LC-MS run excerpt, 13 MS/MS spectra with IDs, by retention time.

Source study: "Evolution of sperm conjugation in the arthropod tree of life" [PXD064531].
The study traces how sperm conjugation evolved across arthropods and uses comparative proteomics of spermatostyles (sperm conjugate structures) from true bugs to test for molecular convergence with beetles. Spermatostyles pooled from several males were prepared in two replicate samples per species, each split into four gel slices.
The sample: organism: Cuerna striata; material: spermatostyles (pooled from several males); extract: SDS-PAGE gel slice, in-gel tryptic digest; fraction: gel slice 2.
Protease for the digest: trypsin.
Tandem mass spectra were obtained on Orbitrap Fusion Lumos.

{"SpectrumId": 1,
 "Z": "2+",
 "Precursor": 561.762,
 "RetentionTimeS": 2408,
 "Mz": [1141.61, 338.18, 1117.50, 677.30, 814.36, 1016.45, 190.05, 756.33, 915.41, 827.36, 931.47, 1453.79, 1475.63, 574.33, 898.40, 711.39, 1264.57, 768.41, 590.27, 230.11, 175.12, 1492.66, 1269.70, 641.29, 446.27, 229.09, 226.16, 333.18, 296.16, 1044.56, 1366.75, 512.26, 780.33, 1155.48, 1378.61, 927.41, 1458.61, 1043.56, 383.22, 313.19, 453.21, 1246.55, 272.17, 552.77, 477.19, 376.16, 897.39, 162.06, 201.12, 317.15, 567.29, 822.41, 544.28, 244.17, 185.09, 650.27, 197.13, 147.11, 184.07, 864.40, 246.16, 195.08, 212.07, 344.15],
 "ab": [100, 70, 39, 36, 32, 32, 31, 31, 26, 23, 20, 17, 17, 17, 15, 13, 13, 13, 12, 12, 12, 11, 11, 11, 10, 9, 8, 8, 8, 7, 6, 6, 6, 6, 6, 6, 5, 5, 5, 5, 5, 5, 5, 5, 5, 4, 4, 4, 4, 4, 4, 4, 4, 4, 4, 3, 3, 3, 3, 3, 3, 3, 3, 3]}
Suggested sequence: (pyro)-QLAADEEHAR
Reliability: highly likely, 90%
Alternatives: none
Mods: cyclisation to pyroglutamate on the N-terminus; Calculated monoisotopic mass: 1121.5102 Da; Bond coverage: 8 of 9; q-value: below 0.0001; Source protein: Uncharacterized protein (g.40599, A0A1B6EZJ4)
Fragment ions: 175.12 = y1; 246.16 = y2; 383.22 = y3; 512.26 = y4; 641.29 = y5; 756.33 = y6; 827.36 = y7; 898.40 = y8; 296.16 = b3; 197.13 = a2

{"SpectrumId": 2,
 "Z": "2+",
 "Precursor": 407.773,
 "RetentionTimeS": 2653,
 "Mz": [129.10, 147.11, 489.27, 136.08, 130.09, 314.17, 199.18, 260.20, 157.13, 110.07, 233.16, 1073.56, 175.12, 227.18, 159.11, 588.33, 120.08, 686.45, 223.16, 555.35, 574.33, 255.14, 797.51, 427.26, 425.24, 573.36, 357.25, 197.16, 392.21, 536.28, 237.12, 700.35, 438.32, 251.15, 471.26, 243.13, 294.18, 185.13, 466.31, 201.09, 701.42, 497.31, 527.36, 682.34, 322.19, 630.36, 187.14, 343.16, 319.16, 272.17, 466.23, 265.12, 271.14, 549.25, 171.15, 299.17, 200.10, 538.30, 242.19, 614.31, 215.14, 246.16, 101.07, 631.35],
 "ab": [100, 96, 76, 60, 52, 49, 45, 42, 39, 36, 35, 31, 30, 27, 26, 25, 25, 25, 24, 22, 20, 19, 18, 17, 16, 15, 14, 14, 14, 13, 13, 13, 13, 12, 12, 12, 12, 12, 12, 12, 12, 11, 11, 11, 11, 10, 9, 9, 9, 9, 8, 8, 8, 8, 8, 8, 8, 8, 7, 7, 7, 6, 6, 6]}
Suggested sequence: KLEALIK
Reliability: almost certain, 98%
Alternatives: none
Mods: none; Calculated monoisotopic mass: 813.5324 Da; Bond coverage: 4 of 6; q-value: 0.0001; Source protein: glutathione transferase (g.19745, A0A1B6FP64)
Fragment ions: 147.11 = y1; 260.20 = y2; 573.36 = y5; 686.45 = y6; 242.19 = b2; 555.35 = b5; 129.10 = y1-H2O; 130.09 = y1-NH3; 425.24 = b4-NH3; 527.36 = a5; 314.17 = int(LEA); 427.26 = int(LEAL)

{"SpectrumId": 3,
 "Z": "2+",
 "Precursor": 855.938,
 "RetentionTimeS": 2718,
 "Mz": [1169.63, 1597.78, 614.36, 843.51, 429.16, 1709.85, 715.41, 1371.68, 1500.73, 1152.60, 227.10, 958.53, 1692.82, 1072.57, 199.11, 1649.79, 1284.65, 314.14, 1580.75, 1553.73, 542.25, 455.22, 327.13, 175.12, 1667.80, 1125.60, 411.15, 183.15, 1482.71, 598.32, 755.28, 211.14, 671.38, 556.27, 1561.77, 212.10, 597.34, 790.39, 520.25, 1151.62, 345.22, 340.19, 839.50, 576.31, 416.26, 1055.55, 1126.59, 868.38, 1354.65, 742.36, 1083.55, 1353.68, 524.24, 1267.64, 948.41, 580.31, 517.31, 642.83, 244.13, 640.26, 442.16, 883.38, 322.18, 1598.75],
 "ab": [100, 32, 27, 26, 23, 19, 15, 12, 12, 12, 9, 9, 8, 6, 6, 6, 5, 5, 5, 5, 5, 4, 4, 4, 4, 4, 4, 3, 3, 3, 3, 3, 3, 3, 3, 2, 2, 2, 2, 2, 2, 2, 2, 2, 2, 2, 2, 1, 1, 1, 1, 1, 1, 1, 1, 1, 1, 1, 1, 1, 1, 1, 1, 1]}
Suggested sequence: IPESDPNDKTPTAGLR
Reliability: almost certain, 99%
Alternatives: none
Mods: none; Calculated monoisotopic mass: 1709.8584 Da; Bond coverage: 14 of 15; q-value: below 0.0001
Fragment ions: 175.12 = y1; 345.22 = y3; 416.26 = y4; 517.31 = y5; 614.36 = y6; 715.41 = y7; 843.51 = y8; 958.53 = y9; 1072.57 = y10; 1169.63 = y11; 1284.65 = y12; 642.83 = y12(2+); 1371.68 = y13; 1500.73 = y14; 1597.78 = y15; 211.14 = b2; 340.19 = b3; 542.25 = b5; 868.38 = b8; 597.34 = y6-NH3; 1055.55 = y10-NH3; 1151.62 = y11-H2O; 1152.60 = y11-NH3; 576.31 = y11-H2O(2+); 1267.64 = y12-NH3; 1353.68 = y13-H2O; 1354.65 = y13-NH3; 1482.71 = y14-H2O; 742.36 = y14-NH3(2+); 1580.75 = y15-NH3; 790.39 = y15-H2O(2+); 322.18 = b3-H2O; 524.24 = b5-H2O; 183.15 = a2; 199.11 = int(TP); 212.10 = int(PN); 227.10 = int(PE); 244.13 = int(DK); 314.14 = int(PES); 327.13 = int(DPN); 429.16 = int(PESD); 442.16 = int(DPND); 455.22 = int(PNDK); 556.27 = int(PNDKT); 640.26 = int(PESDPN)

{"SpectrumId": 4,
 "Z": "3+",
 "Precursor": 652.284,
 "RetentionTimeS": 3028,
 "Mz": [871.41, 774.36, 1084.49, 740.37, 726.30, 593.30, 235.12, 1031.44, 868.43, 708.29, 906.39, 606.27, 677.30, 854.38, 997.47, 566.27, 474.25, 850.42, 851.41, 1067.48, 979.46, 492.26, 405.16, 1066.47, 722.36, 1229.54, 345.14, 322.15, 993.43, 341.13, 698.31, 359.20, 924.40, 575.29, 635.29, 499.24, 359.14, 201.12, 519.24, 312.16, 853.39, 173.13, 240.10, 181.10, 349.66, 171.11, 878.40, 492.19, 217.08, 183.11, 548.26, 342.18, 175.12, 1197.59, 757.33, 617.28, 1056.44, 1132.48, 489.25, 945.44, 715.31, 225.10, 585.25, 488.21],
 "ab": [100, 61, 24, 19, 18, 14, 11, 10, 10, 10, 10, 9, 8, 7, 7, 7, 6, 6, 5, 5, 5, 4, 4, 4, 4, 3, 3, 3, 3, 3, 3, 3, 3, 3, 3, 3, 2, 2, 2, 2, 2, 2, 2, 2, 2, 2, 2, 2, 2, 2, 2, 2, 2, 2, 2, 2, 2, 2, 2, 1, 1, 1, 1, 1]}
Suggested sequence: PHSPFC(cam)PTC(cam)PPASC(cam)PSR
Reliability: almost certain, 99%
Alternatives: none
Mods: carbamidomethylation on C6, carbamidomethylation on C9 and carbamidomethylation on C14; Calculated monoisotopic mass: 1953.8284 Da; Bond coverage: 13 of 16; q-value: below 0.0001
Fragment ions: 175.12 = y1; 359.20 = y3; 519.24 = y4; 606.27 = y5; 677.30 = y6; 774.36 = y7; 871.41 = y8; 1031.44 = y9; 1132.48 = y10; 1229.54 = y11; 235.12 = b2; 322.15 = b3; 566.27 = b5; 726.30 = b6; 924.40 = b8; 342.18 = y3-NH3; 757.33 = y7-NH3; 853.39 = y8-H2O; 854.38 = y8-NH3; 548.26 = b5-H2O; 708.29 = b6-H2O; 906.39 = b8-H2O; 698.31 = a6; 225.10 = int(HS); 341.13 = int(C(cam)PT-H2O); 359.14 = int(C(cam)PT); 405.16 = int(PFC(cam)); 492.19 = int(SPFC(cam))

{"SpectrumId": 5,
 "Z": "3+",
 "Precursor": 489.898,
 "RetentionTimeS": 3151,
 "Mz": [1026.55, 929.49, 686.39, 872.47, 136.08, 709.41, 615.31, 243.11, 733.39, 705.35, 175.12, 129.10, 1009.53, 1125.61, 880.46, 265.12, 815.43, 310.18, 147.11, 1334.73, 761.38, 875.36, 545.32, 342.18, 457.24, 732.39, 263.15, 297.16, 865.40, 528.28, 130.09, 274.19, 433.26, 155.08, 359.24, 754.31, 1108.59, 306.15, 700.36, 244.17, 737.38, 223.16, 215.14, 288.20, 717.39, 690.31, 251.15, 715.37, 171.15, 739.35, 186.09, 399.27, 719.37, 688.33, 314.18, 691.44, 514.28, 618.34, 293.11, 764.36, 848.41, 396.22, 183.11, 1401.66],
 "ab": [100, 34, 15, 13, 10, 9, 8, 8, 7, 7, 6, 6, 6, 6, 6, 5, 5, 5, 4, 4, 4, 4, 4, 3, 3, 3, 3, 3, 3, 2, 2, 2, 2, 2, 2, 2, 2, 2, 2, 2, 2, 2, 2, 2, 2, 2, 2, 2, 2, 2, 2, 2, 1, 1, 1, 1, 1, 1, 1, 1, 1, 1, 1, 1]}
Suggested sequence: M(ox)YKEEGVSAFYK
Reliability: highly likely, 90%
Alternatives: none
Mods: oxidation on M1; Calculated monoisotopic mass: 1466.6752 Da; Bond coverage: 6 of 11; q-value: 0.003; Source protein: Phosphate carrier protein, mitochondrial (g.14642, A0A1B6FKJ6)
Fragment ions: 147.11 = y1; 310.18 = y2; 457.24 = y3; 528.28 = y4; 615.31 = y5; 754.31 = b6; 129.10 = y1-H2O; 130.09 = y1-NH3; 690.31 = b6-CH4SO; 136.08 = imm. Y

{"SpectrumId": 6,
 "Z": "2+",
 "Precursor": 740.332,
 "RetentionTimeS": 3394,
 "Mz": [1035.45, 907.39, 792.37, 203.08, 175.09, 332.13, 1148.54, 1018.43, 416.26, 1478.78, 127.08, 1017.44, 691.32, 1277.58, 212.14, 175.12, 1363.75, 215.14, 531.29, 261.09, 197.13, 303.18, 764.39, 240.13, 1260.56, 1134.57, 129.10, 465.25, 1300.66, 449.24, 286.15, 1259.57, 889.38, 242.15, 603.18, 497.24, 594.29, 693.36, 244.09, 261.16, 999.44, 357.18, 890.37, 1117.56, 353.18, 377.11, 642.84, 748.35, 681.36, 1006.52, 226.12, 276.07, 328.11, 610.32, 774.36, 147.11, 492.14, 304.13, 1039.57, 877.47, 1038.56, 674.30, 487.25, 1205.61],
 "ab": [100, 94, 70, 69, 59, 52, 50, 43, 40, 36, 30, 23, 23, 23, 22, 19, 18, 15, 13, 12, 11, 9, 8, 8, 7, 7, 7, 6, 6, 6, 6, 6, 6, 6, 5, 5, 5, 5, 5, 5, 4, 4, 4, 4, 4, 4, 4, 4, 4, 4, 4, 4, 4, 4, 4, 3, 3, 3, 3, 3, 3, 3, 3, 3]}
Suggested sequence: AMEIQDTC(cam)DLQR
Reliability: almost certain, 99%
Alternatives: none
Mods: carbamidomethylation on C8; Calculated monoisotopic mass: 1478.6494 Da; Bond coverage: 10 of 11; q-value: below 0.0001
Fragment ions: 175.12 = y1; 303.18 = y2; 416.26 = y3; 531.29 = y4; 691.32 = y5; 792.37 = y6; 907.39 = y7; 1035.45 = y8; 1148.54 = y9; 1277.58 = y10; 203.08 = b2; 332.13 = b3; 286.15 = y2-NH3; 674.30 = y5-NH3; 774.36 = y6-H2O; 889.38 = y7-H2O; 890.37 = y7-NH3; 1017.44 = y8-H2O; 1018.43 = y8-NH3; 1259.57 = y10-H2O; 1260.56 = y10-NH3; 175.09 = a2; 304.13 = a3; 242.15 = int(IQ); 244.09 = int(QD); 261.09 = int(ME); 276.07 = int(C(cam)D); 357.18 = int(IQD); 377.11 = int(DTC(cam)); 492.14 = int(DTC(cam)D)

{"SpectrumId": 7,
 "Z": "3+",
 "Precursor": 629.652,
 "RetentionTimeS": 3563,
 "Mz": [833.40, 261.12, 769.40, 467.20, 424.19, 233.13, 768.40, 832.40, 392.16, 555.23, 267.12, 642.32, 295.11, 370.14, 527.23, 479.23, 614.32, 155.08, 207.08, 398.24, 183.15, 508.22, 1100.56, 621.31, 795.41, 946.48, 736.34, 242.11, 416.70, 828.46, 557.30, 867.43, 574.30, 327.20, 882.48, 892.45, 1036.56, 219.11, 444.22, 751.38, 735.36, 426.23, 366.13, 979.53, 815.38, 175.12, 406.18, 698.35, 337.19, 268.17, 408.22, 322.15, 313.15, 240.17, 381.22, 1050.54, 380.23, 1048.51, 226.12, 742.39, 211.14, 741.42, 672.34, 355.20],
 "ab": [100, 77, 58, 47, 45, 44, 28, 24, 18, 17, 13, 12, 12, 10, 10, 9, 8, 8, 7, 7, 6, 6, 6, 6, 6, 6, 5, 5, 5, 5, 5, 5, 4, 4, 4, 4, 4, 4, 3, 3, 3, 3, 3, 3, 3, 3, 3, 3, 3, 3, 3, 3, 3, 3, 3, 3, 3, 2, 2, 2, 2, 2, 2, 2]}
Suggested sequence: DSRPSVPQQSAADIM(ox)LR
Reliability: highly likely, 90%
Alternatives: none
Mods: oxidation on M15; Calculated monoisotopic mass: 1885.9316 Da; Bond coverage: 4 of 16; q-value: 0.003; Source protein: Dynein intermediate chain 3, ciliary (g.16401, A0A1B6H019)
Fragment ions: 175.12 = y1; 892.45 = y8; 642.32 = b6; 867.43 = b8; 828.46 = y8-CH4SO; 313.15 = b6-NH3(2+); 614.32 = a6
Another precursor seems to contribute: ASGPLPNLGEM(ox)R, charge 2, m/z 629.32; its peaks: 322.15 = y2; 426.23 = b5; 508.22 = y4; 621.31 = y5; 832.40 = y7

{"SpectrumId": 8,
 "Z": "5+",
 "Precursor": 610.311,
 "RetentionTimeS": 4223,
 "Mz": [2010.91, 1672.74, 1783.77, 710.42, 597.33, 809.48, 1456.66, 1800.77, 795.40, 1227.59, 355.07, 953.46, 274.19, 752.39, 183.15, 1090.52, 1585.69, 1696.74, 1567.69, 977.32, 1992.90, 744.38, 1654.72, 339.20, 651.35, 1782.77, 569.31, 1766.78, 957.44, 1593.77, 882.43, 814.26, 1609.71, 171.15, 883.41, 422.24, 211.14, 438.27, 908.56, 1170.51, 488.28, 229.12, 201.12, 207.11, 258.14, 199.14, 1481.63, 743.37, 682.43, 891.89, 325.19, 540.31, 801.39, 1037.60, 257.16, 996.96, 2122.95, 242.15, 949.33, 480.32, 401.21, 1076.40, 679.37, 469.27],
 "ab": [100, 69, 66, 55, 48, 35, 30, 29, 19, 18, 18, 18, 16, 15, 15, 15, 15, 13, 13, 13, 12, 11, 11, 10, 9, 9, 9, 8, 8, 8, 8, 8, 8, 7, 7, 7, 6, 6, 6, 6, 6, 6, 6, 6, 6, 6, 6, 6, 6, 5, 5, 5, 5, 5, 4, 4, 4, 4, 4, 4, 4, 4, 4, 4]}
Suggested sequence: SGKPVAGIVVEPIQSEGGDHHASPEFFQK
Reliability: almost certain, 99%
Alternatives: none
Mods: none; Calculated monoisotopic mass: 3046.5148 Da; Bond coverage: 19 of 28; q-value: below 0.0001; Source protein: (S)-3-amino-2-methylpropionate transaminase (g.39442, A0A1B6FKA1)
Fragment ions: 422.24 = y3; 569.31 = y4; 795.40 = y6; 882.43 = y7; 953.46 = y8; 1090.52 = y9; 1227.59 = y10; 1456.66 = y13; 1585.69 = y14; 1672.74 = y15; 1800.77 = y16; 957.44 = y17(2+); 2010.91 = y18; 469.27 = b5; 540.31 = b6; 597.33 = b7; 710.42 = b8; 809.48 = b9; 908.56 = b10; 1037.60 = b11; 257.16 = y2-H2O; 258.14 = y2-NH3; 1567.69 = y14-H2O; 1654.72 = y15-H2O; 1782.77 = y16-H2O; 1783.77 = y16-NH3; 891.89 = y16-H2O(2+); 1992.90 = y18-H2O; 996.96 = y18-H2O(2+); 2122.95 = y19-NH3; 682.43 = a8; 171.15 = int(VV-CO); 183.15 = int(PI-CO); 199.14 = int(VV); 201.12 = int(VE-CO); 211.14 = int(PI); 229.12 = int(VE); 242.15 = int(IQ); 325.19 = int(PVAG); 339.20 = int(PIQ); 438.27 = int(PVAGI)

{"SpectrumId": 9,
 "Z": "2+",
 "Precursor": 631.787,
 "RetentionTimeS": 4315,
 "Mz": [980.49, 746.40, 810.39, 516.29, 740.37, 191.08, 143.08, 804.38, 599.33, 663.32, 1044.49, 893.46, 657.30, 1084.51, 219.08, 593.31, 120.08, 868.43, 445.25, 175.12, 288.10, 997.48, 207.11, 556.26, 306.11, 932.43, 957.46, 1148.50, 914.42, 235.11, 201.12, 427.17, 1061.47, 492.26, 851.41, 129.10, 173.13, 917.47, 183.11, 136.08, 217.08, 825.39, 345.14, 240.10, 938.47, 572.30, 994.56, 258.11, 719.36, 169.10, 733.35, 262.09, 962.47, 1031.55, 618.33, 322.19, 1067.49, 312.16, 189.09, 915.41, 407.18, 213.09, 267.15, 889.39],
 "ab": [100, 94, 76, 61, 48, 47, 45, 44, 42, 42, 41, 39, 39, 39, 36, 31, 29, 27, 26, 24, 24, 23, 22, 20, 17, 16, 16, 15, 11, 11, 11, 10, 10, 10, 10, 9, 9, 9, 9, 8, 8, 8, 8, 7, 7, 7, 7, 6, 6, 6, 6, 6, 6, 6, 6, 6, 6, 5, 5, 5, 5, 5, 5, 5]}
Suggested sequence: SMSFFM(ox)AGNVR
Reliability: almost certain, 99%
Alternatives: none
Mods: oxidation on M6; Calculated monoisotopic mass: 1261.5584 Da; Bond coverage: 7 of 10; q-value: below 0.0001; Source protein: Acetyl-CoA hydrolase/transferase N-terminal domain-containing protein (g.36013, A0A1B6F135)
Fragment ions: 175.12 = y1; 445.25 = y4; 516.29 = y5; 663.32 = y6; 810.39 = y7; 957.46 = y8; 1044.49 = y9; 219.08 = b2; 306.11 = b3; 599.33 = y6-CH4SO; 746.40 = y7-CH4SO; 893.46 = y8-CH4SO; 980.49 = y9-CH4SO; 288.10 = b3-H2O; 191.08 = a2; 120.08 = imm. F
Another precursor seems to contribute: ISEQFTSM(ox)FR, charge 2, m/z 631.30; its peaks: 201.12 = b2; 322.19 = y2; 556.26 = y4; 657.30 = y5; 932.43 = y7; 1061.47 = y8; 1148.50 = y9

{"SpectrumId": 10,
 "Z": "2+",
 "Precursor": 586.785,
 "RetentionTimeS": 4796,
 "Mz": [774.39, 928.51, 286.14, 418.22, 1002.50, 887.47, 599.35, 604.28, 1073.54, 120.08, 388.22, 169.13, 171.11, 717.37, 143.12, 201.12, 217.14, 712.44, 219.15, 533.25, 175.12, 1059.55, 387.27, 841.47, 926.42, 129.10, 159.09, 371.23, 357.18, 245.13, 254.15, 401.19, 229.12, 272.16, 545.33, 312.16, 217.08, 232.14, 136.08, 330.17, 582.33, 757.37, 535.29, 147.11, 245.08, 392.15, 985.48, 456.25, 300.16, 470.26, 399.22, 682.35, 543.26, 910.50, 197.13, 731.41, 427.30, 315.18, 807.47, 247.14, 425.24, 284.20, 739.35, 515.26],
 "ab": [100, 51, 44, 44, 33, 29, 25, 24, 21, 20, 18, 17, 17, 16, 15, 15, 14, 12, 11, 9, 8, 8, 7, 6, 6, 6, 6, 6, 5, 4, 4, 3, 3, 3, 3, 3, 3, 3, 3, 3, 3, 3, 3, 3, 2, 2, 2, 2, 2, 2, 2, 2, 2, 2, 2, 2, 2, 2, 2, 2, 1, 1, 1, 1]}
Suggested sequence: FVDEFFPGSK
Reliability: highly likely, 90%
Alternatives: none
Mods: none; Calculated monoisotopic mass: 1171.5550 Da; Bond coverage: 5 of 9; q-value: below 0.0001
Fragment ions: 147.11 = y1; 388.22 = y4; 535.29 = y5; 682.35 = y6; 926.42 = y8; 247.14 = b2; 129.10 = y1-H2O; 219.15 = a2; 120.08 = imm. F
Another precursor seems to contribute: VADIGLADWGR, charge 2, m/z 586.81; its peaks: 171.11 = b2; 175.12 = y1; 232.14 = y2; 286.14 = b3; 399.22 = b4; 418.22 = y3; 456.25 = b5; 533.25 = y4; 604.28 = y5; 717.37 = y6; 774.39 = y7; 887.47 = y8; 1002.50 = y9; 1073.54 = y10

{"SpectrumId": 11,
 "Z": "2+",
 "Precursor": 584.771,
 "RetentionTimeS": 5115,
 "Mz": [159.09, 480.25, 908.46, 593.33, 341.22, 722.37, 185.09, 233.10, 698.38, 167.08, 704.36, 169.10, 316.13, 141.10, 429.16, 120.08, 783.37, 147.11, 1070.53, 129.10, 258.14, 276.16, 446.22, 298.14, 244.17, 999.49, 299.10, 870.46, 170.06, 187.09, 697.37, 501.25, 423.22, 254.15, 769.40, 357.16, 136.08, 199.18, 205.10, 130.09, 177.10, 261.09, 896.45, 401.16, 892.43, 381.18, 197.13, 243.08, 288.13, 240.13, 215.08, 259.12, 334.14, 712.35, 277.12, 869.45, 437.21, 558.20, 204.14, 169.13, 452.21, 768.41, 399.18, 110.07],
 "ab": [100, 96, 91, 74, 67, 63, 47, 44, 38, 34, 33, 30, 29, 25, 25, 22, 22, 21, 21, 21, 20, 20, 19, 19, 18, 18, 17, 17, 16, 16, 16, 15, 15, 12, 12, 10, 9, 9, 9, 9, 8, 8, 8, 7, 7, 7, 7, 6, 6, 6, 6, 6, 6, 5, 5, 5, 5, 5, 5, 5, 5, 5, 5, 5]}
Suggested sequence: EMWEIGFEK
Reliability: almost certain, 99%
Alternatives: none
Mods: none; Calculated monoisotopic mass: 1167.5270 Da; Bond coverage: 7 of 8; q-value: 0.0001; Source protein: Cytosol aminopeptidase (g.14109, A0A1B6FE83)
Fragment ions: 147.11 = y1; 276.16 = y2; 423.22 = y3; 480.25 = y4; 593.33 = y5; 722.37 = y6; 908.46 = y7; 261.09 = b2; 129.10 = y1-H2O; 130.09 = y1-NH3; 258.14 = y2-H2O; 704.36 = y6-H2O; 446.22 = y7-NH3(2+); 243.08 = b2-H2O; 429.16 = b3-H2O; 558.20 = b4-H2O; 233.10 = a2; 177.10 = int(GF-CO); 205.10 = int(GF); 277.12 = int(FE); 288.13 = int(WE-CO); 316.13 = int(WE); 334.14 = int(GFE); 120.08 = imm. F; 159.09 = imm. W

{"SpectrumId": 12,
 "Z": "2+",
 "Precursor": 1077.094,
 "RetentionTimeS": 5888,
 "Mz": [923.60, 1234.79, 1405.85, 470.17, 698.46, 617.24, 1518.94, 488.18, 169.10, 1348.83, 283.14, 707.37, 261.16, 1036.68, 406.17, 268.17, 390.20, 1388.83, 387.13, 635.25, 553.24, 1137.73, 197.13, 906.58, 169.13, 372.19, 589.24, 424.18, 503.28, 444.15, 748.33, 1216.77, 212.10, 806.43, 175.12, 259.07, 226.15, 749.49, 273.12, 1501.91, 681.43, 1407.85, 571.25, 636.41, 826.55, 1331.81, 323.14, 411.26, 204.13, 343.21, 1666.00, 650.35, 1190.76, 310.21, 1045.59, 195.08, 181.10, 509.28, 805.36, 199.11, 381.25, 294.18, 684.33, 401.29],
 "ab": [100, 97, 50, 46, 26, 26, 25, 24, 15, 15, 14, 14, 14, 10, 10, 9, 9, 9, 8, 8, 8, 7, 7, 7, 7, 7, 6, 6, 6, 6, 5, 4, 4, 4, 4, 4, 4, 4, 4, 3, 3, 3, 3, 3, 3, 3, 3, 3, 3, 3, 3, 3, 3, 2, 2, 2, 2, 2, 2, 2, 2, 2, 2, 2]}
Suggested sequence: (pyro)-QM(ox)QTFLGNPTIPKPSIILR
Reliability: almost certain, 99%
Alternatives: none
Mods: cyclisation to pyroglutamate on the N-terminus and oxidation on M2; Calculated monoisotopic mass: 2152.1714 Da; Bond coverage: 14 of 18; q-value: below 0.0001; Source protein: Amine oxidase domain-containing protein (g.28406, A0A1B6GBZ3)
Fragment ions: 175.12 = y1; 401.29 = y3; 698.46 = y6; 826.55 = y7; 923.60 = y8; 1036.68 = y9; 1137.73 = y10; 1234.79 = y11; 1348.83 = y12; 1405.85 = y13; 1518.94 = y14; 1666.00 = y15; 259.07 = b2; 387.13 = b3; 488.18 = b4; 635.25 = b5; 748.33 = b6; 805.36 = b7; 681.43 = y6-NH3; 906.58 = y8-NH3; 1216.77 = y11-H2O; 1331.81 = y12-NH3; 1388.83 = y13-NH3; 1501.91 = y14-NH3; 195.08 = b2-CH4SO; 323.14 = b3-CH4SO; 424.18 = b4-CH4SO; 470.17 = b4-H2O; 571.25 = b5-CH4SO; 617.24 = b5-H2O; 684.33 = b6-CH4SO; 181.10 = int(PT-H2O); 199.11 = int(PT); 212.10 = int(NP); 226.15 = int(PK); 411.26 = int(PSII); 636.41 = int(PKPSII)

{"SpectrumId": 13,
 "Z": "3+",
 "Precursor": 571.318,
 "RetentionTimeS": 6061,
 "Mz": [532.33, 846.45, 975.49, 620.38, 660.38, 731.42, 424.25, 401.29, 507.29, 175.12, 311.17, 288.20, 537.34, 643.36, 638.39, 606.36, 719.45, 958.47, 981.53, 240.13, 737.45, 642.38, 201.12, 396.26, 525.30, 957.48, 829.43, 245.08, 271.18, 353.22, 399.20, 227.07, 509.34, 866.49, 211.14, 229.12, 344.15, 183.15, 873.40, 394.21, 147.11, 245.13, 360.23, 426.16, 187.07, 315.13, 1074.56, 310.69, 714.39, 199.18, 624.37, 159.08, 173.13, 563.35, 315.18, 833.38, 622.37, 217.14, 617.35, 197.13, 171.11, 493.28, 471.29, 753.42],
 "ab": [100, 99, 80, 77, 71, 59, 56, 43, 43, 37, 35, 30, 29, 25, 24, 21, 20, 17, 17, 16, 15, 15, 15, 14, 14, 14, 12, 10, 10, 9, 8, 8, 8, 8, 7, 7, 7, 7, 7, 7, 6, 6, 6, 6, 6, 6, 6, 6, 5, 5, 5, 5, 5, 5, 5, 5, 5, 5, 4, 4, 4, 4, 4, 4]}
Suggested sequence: IPAAALTVEDAQMLLR
Reliability: almost certain, 99%
Alternatives: none
Mods: none; Calculated monoisotopic mass: 1710.9338 Da; Bond coverage: 13 of 15; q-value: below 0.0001
Fragment ions: 175.12 = y1; 288.20 = y2; 401.29 = y3; 532.33 = y4; 660.38 = y5; 731.42 = y6; 846.45 = y7; 975.49 = y8; 1074.56 = y9; 211.14 = b2; 353.22 = b4; 424.25 = b5; 537.34 = b6; 638.39 = b7; 737.45 = b8; 981.53 = b10; 271.18 = y2-NH3; 643.36 = y5-NH3; 714.39 = y6-NH3; 829.43 = y7-NH3; 957.48 = y8-H2O; 958.47 = y8-NH3; 620.38 = b7-H2O; 719.45 = b8-H2O; 183.15 = a2; 396.26 = a5; 509.34 = a6; 159.08 = int(DA-CO); 173.13 = int(TV-CO); 187.07 = int(DA); 201.12 = int(TV); 217.14 = int(ML-CO); 227.07 = int(ED-H2O); 229.12 = int(VE); 240.13 = int(PAA); 245.08 = int(ED); 245.13 = int(ML); 311.17 = int(PAAA); 315.13 = int(DAQ); 344.15 = int(VED); 525.30 = int(PAAALT)